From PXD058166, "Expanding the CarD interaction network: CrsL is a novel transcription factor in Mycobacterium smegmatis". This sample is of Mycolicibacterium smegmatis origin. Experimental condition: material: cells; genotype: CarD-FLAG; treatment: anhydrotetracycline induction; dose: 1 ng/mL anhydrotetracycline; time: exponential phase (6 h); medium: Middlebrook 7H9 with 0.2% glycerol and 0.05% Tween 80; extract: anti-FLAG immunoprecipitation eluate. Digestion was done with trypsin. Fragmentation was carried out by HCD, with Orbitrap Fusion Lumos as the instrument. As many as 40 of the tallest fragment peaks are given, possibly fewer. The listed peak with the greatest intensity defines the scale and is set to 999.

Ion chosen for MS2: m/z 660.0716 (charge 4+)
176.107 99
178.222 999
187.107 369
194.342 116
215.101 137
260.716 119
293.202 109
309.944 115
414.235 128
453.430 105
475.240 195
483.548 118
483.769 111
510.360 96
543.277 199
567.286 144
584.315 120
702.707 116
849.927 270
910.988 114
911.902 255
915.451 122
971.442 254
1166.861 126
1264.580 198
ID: NKVQNLTQFYHPLDMFGEWNR (probable)
Monoisotopic mass: 2636.2594 Da; Bonds covered: 5 of 20; Source protein: Decaprenylphosphoryl-beta-D-ribose oxidase (dprE1, A0R607); Protein positions: 304-324; Taxon: Mycolicibacterium smegmatis
Annotation: 849.927 [b14²⁺] | 911.902 [y14-NH3²⁺] | 1264.580 [y10] | 475.240 [y3] | 567.286 [b5-NH3] | 915.451 [b15²⁺] | 584.315 [b5]